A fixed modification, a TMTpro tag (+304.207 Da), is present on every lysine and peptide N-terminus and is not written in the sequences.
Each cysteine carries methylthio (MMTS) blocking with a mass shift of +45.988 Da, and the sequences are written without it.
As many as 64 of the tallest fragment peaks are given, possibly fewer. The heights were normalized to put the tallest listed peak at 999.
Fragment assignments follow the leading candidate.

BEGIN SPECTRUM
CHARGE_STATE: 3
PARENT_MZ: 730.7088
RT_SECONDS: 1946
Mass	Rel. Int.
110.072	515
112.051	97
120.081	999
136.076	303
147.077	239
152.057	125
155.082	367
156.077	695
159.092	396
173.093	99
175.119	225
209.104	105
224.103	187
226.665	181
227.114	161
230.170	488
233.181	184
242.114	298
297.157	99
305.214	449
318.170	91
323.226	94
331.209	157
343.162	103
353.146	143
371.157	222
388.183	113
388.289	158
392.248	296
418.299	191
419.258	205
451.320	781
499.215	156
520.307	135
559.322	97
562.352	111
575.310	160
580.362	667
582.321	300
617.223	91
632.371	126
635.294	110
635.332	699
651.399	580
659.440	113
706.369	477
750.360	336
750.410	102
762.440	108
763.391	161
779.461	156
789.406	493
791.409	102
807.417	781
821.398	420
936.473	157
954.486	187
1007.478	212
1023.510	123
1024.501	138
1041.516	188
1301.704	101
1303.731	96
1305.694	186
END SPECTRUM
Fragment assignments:
120.081  F immonium
155.082  internal PG
173.093  internal AT
224.103  internal SPG-H2O
242.114  internal SPG
305.214  intact tag
371.157  internal PGSE
392.248  b1
451.320  y1
499.215  internal PGSEQ
520.307  b2
562.352  y2-H2O
575.310  y8++
580.362  y2
635.332  b3
651.399  y3
706.369  b4
779.461  y4
789.406  b5-H2O
807.417  b5
936.473  b6-H2O
954.486  b6
1023.510  b7-H2O
1024.501  b7-NH3
1041.516  b7
Ranked matches: {"SQDATFSPGSEQAEK": 0.99}
Molecular formula: C81[13C]14H150N20[15N]4O34 | Precursor mass error: -2.4 ppm | Intensity explained: 54% | Cleavages seen: 11 of 14 | From protein: Zinc finger C3HC-type protein 1 (ZC3HC1, Q86WB0) | Position in protein: 329-343 | Species: Homo sapiens | Measured neutral mass: 2189.105 Da

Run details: In terms of species, the sample is from Homo sapiens. Conditions of this sample: strain: LNCaP; material: nuclear lysate. Peptides were produced with trypsin as the protease. Tandem mass spectra were obtained on Orbitrap Exploris 480 by means of HCD fragmentation.